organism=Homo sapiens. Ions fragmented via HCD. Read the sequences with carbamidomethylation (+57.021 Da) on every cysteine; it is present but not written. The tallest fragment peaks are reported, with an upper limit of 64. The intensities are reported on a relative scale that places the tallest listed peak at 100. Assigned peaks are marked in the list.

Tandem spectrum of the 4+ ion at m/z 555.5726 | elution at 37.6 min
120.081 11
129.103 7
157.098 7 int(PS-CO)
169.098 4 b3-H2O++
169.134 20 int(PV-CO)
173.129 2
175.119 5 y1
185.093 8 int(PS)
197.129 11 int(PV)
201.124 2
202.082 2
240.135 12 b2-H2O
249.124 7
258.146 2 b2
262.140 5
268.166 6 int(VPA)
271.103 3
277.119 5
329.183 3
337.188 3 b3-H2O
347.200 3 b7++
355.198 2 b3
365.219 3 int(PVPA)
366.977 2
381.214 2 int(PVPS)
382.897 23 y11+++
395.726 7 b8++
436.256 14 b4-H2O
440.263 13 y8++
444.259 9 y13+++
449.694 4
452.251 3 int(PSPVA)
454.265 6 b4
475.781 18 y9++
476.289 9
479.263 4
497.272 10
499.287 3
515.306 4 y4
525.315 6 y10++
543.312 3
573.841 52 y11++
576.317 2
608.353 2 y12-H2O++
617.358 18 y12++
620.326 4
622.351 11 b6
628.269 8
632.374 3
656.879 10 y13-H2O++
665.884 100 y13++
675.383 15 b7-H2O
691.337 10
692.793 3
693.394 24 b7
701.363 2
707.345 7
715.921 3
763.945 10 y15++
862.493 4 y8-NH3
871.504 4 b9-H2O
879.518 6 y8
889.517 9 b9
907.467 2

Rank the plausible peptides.
EKPVPAAPVPSPVAPAPVPSRR
Estimated confidence: secure

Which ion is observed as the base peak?
m/z 665.884 is identified as y13++, representing the last 13 residues (PSPVAPAPVPSRR), charge 2+.

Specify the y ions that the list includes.
y1, y4, y8, y9, y10, y11, y12, y13 and y15.

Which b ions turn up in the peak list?
b2, b3, b4, b6, b7, b8 and b9.

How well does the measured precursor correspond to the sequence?
Expected m/z 555.5719; deviation +1.2 ppm.